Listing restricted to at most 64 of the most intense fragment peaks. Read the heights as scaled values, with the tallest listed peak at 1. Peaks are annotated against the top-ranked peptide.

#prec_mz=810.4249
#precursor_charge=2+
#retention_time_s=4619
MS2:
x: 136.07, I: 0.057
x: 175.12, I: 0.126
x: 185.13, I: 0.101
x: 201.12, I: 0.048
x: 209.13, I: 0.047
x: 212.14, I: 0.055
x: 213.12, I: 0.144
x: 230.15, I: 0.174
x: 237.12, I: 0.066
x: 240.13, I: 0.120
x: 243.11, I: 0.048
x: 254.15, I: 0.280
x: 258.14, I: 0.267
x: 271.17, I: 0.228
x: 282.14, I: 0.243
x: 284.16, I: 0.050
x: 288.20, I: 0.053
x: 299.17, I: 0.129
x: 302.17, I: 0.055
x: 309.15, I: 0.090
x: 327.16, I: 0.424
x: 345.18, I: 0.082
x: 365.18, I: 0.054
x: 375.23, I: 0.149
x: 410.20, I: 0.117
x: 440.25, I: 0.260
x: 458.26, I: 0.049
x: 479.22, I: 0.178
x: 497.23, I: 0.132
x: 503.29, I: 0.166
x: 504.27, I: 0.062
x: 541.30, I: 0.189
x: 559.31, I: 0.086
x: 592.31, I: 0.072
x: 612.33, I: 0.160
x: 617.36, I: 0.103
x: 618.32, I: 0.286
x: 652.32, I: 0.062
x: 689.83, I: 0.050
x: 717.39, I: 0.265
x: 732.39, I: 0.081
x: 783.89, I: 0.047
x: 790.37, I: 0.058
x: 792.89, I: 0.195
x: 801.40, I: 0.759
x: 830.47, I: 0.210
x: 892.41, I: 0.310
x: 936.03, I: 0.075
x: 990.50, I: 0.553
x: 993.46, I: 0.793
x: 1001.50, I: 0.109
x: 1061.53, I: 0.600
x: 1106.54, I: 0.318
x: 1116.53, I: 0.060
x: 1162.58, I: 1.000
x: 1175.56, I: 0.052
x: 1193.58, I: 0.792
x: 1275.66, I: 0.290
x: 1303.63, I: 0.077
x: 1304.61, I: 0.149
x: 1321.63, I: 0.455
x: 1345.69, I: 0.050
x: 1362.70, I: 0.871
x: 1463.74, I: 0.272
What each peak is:
y1 +R	175.12
y2 +L	288.20
y3 +S	375.23
y4 +Q	503.29
y5 +D	618.32
y6 +V	717.39
y7 +L	830.47
y8 +C[Carbamidomethyl]	990.50
y9 +A	1061.53
y10 +T	1162.58
y11 +L	1275.66
y12 +S	1362.70
y13 +T	1463.74
b2 +[Carbamidomethyl]-VT	258.14
b3 +S	345.18
b4 +L	458.26
b5 +T	559.31
b7 +AC[Carbamidomethyl]	790.37
y2-NH3	271.17
b2-H2O	240.13
b3-H2O	327.16
b4-H2O	440.25
b5-H2O	541.30
b6-H2O	612.33
a2	230.15
internal SL	201.12
internal TSL-H2O	284.16
internal TSL	302.17
Assignment: [Carbamidomethyl]-VTSLTAC[Carbamidomethyl]LVDQSLR [0.85]
Mods: carbamidomethylation on the N-terminus and carbamidomethylation on C7
Theoretical neutral mass: 1618.8349 Da
Mass error: +0.2 ppm
Bonds covered: 13 of 13
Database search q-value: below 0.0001
Organism: Homo sapiens
Precursor neutral mass: 1618.835 Da
Order taken from the database: none

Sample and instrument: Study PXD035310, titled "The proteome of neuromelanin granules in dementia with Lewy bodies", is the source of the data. Source organism: Homo sapiens. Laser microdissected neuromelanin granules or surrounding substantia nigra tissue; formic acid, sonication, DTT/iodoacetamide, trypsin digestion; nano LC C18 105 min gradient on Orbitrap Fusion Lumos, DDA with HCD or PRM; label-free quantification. Protease for the digest: trypsin. MS/MS on Orbitrap Fusion Lumos, fragmentation by HCD.